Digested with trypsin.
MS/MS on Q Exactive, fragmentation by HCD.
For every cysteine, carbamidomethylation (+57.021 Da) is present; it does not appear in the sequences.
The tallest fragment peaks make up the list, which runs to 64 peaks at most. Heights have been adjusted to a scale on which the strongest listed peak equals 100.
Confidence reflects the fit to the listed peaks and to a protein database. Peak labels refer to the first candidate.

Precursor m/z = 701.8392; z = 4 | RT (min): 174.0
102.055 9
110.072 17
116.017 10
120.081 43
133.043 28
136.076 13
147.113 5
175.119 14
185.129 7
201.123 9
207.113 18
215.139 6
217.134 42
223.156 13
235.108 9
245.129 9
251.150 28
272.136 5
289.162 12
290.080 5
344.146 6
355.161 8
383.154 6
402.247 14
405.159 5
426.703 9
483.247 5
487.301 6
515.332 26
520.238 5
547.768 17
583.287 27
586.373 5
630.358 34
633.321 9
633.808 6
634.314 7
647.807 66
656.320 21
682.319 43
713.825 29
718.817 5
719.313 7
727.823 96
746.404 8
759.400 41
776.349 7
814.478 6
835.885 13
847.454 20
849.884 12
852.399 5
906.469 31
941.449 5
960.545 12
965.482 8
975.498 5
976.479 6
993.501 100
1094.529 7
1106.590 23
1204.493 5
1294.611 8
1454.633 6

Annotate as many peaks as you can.
102.055 [imm. E] | 110.072 [imm. H] | 120.081 [imm. F] | 133.043 [imm. C(cam)] | 136.076 [imm. Y] | 175.119 [y1] | 185.129 [LA internal] | 201.123 [IS internal] | 207.113 [SF-CO internal] | 217.134 [PF-CO internal] | 223.156 [a2] | 235.108 [SF internal] | 245.129 [PF internal] | 251.150 [b2] | 272.136 [y2-NH3] | 289.162 [y2] | 290.080 [EC internal] | 402.247 [y3] | 405.159 [CPF internal] | 426.703 [b7^2+] | 483.247 [b8^2+] | 515.332 [y4] | 547.768 [b9^2+] | 583.287 [b10^2+] | 630.358 [y5] | 647.807 [b11^2+] | 718.817 [b12-H2O^2+] | 719.313 [b12-H2O^2+ iso1] | 727.823 [b12^2+] | 759.400 [y6] | 776.349 [b13^2+] | 849.884 [b14^2+] | 852.399 [b7] | 906.469 [y7] | 965.482 [b8] | 975.498 [y8-H2O] | 976.479 [y8-NH3] | 993.501 [y8] | 1094.529 [b9] | 1106.590 [y9] | 1294.611 [b11] | 1454.633 [b12]

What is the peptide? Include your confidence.
HLAEYTHIEAECPFISFEDLLNR
Probability: 99%

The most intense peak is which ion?
At m/z 993.501: y8, corresponding to the last 8 residues (SFEDLLNR), charge 1+.

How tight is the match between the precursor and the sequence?
Compared with the calculated m/z (701.8392), the error amounts to 0.0 ppm.

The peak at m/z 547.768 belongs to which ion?
The m/z 547.768 peak is b9^2+, meaning the first 9 residues (HLAEYTHIE), charge 2+.